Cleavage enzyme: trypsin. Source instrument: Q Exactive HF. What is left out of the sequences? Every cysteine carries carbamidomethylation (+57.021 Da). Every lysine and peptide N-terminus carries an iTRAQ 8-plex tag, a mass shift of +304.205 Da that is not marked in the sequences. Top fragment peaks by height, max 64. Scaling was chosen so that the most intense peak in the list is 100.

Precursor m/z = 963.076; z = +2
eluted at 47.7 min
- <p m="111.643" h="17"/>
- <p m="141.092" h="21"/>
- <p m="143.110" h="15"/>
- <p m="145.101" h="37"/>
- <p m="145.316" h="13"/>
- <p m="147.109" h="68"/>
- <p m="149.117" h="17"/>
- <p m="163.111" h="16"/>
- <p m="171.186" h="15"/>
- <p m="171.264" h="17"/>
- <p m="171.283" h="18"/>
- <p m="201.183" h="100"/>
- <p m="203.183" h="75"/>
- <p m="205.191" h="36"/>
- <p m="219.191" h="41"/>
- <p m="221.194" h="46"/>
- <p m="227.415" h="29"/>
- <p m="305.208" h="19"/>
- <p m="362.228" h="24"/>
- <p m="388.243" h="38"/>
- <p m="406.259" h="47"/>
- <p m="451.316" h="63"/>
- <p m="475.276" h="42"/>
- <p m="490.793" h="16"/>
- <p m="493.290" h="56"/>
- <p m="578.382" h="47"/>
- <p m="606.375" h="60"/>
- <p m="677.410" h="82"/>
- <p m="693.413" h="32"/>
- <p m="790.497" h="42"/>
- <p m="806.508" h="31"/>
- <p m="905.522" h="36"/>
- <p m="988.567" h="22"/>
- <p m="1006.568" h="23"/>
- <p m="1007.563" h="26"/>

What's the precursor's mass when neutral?
Using (m/z − 1.00728) × 2, the mass is 1924.137 Da.

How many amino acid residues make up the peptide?
The peptide has 12 residues.

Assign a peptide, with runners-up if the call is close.
TSIAIDTIINQK
Chance of being right: 0.99
Lower-ranked matches: none

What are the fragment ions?
ion	m/z
b1	406.259
y1	451.316
b2-H2O	475.276
b2	493.290
a3	578.382
b3	606.375
b4	677.410
y3	693.413
b5	790.497
y4	806.508
b6	905.522
b7-H2O	988.567
b7	1006.568
b7 13C	1007.563

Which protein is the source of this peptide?
ATP synthase subunit alpha (ATP5F1A, A0A452EN82), residues 219 to 230 (other genes whose proteins hold it: 1).

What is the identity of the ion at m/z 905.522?
The m/z 905.522 peak is b6, meaning the first 6 residues (TSIAID), charge 1+.

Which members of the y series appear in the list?
y1, y3 and y4.

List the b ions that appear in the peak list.
b1, b2, b3, b4, b5, b6 and b7.